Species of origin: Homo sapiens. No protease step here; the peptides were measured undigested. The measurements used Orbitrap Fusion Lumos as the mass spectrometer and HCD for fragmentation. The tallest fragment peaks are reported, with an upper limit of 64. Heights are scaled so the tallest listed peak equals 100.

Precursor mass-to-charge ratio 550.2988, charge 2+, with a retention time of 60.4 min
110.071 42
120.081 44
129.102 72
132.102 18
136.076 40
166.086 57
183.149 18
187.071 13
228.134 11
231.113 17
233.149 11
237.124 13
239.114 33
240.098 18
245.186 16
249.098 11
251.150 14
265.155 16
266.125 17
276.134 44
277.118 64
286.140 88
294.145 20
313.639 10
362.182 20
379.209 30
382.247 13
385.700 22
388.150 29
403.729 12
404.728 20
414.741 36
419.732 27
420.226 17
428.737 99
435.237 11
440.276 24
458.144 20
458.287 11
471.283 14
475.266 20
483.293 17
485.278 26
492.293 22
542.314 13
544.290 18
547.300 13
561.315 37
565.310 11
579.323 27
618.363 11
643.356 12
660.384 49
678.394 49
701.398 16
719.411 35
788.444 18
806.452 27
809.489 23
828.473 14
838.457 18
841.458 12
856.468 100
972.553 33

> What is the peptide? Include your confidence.
QHILSVQQF
How sure: very strong, 99%
Other contenders: n/a

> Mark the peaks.
110.071 H immonium | 120.081 F immonium | 166.086 y1 | 249.098 b2-NH3 | 266.125 b2 | 276.134 y2-H2O | 277.118 y2-NH3 | 294.145 y2 | 362.182 b3-NH3 | 379.209 b3 | 403.729 b7²⁺ | 475.266 b4-NH3 | 492.293 b4 | 561.315 b5-H2O | 579.323 b5 | 660.384 b6-H2O | 678.394 b6 | 788.444 b7-H2O | 806.452 b7
Probably mixed in: KYNLVTHIL, charge 2, m/z 550.83; its peaks: 132.102 y1 | 245.186 y2 | 382.247 y3 | 483.293 y4 | 618.363 b5 | 719.411 b6 | 809.489 y7 | 856.468 b7 | 972.553 y8